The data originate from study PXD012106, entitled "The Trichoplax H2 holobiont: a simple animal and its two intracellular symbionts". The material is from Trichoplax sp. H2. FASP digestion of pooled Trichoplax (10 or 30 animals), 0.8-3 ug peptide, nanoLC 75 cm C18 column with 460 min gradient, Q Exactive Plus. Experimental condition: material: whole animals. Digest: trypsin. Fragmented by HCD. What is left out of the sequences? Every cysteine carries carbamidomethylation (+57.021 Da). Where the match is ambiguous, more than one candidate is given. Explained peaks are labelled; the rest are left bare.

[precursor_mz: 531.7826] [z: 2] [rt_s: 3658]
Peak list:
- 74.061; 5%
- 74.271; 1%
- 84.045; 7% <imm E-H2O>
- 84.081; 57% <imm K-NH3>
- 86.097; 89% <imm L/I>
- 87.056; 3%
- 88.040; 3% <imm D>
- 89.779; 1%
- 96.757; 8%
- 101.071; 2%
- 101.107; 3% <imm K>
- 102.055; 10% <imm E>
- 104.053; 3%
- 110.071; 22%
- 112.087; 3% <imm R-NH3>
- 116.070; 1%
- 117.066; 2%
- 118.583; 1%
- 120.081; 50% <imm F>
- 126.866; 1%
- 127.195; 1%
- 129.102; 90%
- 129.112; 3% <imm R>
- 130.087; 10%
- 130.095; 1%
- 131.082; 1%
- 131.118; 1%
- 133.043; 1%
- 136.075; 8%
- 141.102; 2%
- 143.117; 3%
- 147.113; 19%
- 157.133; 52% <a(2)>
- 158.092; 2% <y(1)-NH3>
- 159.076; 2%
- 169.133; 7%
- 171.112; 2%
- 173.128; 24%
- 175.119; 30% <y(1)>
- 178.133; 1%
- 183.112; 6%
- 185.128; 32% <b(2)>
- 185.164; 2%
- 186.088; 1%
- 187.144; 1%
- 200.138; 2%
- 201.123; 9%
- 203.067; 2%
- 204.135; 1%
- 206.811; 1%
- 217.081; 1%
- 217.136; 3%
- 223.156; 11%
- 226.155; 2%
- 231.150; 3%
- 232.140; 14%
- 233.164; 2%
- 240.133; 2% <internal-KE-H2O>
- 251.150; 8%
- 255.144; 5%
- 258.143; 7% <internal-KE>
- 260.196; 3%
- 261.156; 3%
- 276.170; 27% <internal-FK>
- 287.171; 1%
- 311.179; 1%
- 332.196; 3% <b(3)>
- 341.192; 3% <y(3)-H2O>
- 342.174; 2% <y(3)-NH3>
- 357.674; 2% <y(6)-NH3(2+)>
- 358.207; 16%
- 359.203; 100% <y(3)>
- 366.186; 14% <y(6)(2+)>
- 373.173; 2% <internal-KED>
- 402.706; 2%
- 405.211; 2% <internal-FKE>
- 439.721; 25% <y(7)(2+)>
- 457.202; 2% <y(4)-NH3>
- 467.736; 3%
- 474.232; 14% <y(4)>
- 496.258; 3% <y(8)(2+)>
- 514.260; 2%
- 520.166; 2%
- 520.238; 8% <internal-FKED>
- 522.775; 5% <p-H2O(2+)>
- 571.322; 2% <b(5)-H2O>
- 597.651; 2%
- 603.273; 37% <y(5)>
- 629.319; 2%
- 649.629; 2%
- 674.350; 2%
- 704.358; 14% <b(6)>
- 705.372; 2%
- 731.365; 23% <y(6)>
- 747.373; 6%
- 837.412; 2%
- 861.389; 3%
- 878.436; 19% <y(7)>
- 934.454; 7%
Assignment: ALFKEDPSR (0.99)
Calculated monoisotopic mass: 1061.5506 Da
Precursor error: +0.1 ppm
Matched intensity: 64%
Cleavages seen: 7 of 8
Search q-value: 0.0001
Order taken from the database: P7-S8